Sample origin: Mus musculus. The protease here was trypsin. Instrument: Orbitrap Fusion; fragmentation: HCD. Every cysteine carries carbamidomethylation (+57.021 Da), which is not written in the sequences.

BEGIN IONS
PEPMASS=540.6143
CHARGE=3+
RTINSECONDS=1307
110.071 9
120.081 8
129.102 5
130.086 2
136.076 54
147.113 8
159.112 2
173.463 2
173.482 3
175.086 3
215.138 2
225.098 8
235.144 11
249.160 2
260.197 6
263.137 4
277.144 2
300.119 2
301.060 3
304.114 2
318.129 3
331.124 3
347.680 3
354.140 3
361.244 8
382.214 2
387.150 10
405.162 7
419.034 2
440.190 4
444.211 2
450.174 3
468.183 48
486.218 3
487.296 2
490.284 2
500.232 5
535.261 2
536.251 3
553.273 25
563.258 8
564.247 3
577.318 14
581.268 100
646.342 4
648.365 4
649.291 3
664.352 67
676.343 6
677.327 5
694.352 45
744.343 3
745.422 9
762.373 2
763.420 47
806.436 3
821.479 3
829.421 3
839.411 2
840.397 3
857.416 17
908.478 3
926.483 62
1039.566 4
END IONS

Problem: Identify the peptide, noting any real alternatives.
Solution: HSENILYVSSETIK
Match confidence: 0.99
Alternatives: -

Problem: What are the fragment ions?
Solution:
110.071 immonium H
129.102 y1-18
130.086 y1-17
136.076 immonium Y
147.113 y1
215.138 int. TI
225.098 b2
235.144 int. YV-28
260.197 y2
263.137 int. YV
300.119 int. SET-18
304.114 int. SSE
318.129 int. SET
331.124 int. SEN
347.680 b6^2
354.140 b3
361.244 y3
382.214 y7^2
405.162 int. SSET
440.190 a4
444.211 int. SENI
450.174 b4-18
468.183 b4
490.284 y4
553.273 a5
563.258 b5-18
564.247 b5-17
577.318 y5
581.268 b5
646.342 y6-18
664.352 y6
676.343 b6-18
677.327 b6-17
694.352 b6
763.420 y7
829.421 a7
839.411 b7-18
857.416 b7
908.478 y8-18
926.483 y8
1039.566 y9

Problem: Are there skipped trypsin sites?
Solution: No missed sites.